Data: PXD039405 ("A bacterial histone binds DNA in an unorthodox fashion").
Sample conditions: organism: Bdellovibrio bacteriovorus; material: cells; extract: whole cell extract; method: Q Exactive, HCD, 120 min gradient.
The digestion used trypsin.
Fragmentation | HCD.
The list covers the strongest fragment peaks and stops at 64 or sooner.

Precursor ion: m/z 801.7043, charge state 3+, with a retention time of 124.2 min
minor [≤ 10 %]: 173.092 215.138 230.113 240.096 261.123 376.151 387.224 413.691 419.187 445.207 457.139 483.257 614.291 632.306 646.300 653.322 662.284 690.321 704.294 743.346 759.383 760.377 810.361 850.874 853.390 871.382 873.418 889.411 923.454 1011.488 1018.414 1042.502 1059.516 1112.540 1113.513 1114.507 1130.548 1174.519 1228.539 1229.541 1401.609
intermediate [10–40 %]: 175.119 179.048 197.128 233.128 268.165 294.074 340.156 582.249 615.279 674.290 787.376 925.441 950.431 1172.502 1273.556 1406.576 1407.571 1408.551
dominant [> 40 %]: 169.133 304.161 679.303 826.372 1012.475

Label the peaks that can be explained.
  175.12 y1 +R
  304.16 y2 +E
  419.19 y3 +D
  582.25 y4 +Y
  679.30 y5 +P
  340.16 y5^2
  826.37 y6 +F
  413.69 y6^2
  925.44 y7 +V
  1012.48 y8 +S
  1172.50 y9 +C[Carbamidomethyl]
  1273.56 y10 +T
  1401.61 y12 +GA
  173.09 b2 +AT
  387.22 b4 +IT
  632.31 b6 +NM
  889.41 b9 +GAE
  1059.52 b11 +LG
  1130.55 b12 +A
  268.17 b3-H2O
  483.26 b5-H2O
  614.29 b6-H2O
  615.28 b6-NH3
  1112.54 b12-H2O
  1113.51 b12-NH3
  197.13 internal-TI-H2O
  215.14 internal-TI
  230.11 internal-GAT
  233.13 internal-PY-CO
  261.12 internal-PY
  376.15 internal-PYD
  1114.51 b12-NH3 iso1

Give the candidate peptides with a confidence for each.
ATITNMGAELGATC[Carbamidomethyl]SVFPYDER, 99%

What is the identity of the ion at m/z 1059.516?
You are looking at b11 at m/z 1059.516, which corresponds to the first 11 residues (ATITNMGAELG), charge 1+.

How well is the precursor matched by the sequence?
The deviation from the calculated m/z of 801.7034 is +1.2 ppm.

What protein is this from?
Aconitate hydratase A (AZI87_01405, A0A162GEI8, Bdellovibrio bacteriovorus), residues 252 to 273 (other genes whose proteins hold it: 2).

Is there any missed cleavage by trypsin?
There are none.